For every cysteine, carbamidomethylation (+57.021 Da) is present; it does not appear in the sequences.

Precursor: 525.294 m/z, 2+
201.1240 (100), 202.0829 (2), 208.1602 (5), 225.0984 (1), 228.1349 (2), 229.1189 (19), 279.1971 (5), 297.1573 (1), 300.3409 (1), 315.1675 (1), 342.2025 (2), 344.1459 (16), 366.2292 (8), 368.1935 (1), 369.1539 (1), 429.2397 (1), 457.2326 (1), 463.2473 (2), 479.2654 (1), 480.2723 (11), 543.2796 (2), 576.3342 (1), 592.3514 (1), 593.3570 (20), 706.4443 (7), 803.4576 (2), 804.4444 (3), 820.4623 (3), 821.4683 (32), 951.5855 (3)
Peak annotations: 208.1602 [y2], 279.1971 [y3], 366.2292 [y4], 480.2723 [y5], 593.3570 [y6], 706.4443 [y7], 821.4683 [y8], 229.1189 [b2], 344.1459 [b3], 457.2326 [b4], 463.2473 [y5-17], 576.3342 [y6-17], 803.4576 [y8-18], 804.4444 [y8-17], 201.1240 [a2], 202.0829 [int(NS)], 228.1349 [int(LN)], 297.1573 [int(LNS-18)], 315.1675 [int(LNS)], 342.2025 [int(IDI)]
Putative peptide: DIDILNSAGK[Label:2H(4)] [firm]
Modifications: a SILAC label on K10; Formula: C44H72[2H]4N12O17; Theoretical neutral mass: 1048.5702 Da; Explained intensity: 93%; Bond coverage: 7 of 9; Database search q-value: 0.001; Source protein: SWI/SNF-related matrix-associated actin-dependent regulator of chromatin subfamily A member 5 (SMARCA5, O60264); Measured neutral mass: 1048.573 Da; Order taken from the database: D1-I2, G9-K10

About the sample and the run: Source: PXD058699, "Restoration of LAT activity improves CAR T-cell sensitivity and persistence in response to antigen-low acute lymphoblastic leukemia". The sample under study is from Homo sapiens. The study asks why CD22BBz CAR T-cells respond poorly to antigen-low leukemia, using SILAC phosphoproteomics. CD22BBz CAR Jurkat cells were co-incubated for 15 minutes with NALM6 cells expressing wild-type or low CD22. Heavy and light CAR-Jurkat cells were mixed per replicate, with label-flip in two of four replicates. Conditions of this sample: strain: Jurkat (CD22BBz CAR clone) co-incubated with NALM6; material: cells; time: 15 min co-incubation; extract: phosphopeptides (TiO2 and Fe-NTA enrichment); fraction: high pH fraction 11. Proteolysis: trypsin. Recorded with HCD fragmentation (instrument: Q Exactive HF-X).